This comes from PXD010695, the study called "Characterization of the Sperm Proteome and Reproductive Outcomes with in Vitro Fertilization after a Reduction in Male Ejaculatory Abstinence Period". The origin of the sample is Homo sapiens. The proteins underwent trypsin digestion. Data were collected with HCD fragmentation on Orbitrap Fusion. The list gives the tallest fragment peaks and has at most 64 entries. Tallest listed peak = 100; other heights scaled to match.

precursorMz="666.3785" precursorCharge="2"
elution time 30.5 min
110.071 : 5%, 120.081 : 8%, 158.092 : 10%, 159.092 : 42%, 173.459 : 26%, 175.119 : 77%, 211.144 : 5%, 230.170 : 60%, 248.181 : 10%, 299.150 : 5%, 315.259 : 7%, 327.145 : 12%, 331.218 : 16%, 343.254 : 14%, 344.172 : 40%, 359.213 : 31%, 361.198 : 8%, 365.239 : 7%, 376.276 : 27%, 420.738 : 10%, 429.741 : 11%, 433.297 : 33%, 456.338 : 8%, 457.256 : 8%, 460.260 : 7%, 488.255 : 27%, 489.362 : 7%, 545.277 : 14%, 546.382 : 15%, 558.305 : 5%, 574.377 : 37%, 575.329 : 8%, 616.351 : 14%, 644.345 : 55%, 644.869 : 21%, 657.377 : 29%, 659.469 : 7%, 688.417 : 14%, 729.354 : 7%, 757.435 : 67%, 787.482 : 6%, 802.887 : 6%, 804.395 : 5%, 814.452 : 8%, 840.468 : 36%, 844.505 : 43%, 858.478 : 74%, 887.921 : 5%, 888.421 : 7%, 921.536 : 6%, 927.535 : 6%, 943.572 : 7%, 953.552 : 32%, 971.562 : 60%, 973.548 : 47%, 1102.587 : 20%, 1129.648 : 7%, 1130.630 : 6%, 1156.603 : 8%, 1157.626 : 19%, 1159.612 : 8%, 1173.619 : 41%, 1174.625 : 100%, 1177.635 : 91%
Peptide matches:
1. (+229.16)-EEGVLTLWR (confident, 99%)
Modifications: a TMT 6/10/11-plex tag on the N-terminus
Calculated monoisotopic mass: 1330.7448 Da
Precursor error: -1.8 ppm
Bonds covered: 8 of 8
Source protein: Mitochondrial 2-oxoglutarate/malate carrier protein (SLC25A11, Q02978)
Stretches of unproven order: none
Fragment ions: 158.092 -> y1-NH3; 159.092 -> Imm-W; 175.119 -> y1; 230.170 -> whole tag; 331.218 -> a1; 344.172 -> y2-NH3; 359.213 -> b1; 361.198 -> y2; 457.256 -> y3-NH3; 460.260 -> a2; 488.255 -> b2; 545.277 -> b3; 558.305 -> y4-NH3; 575.329 -> y4; 616.351 -> a4; 644.345 -> b4; 657.377 -> precursor-H2O^2; 688.417 -> y5; 757.435 -> b5; 787.482 -> y6; 840.468 -> b6-H2O; 844.505 -> y7; 858.478 -> b6; 943.572 -> a7; 953.552 -> b7-H2O; 971.562 -> b7; 973.548 -> y8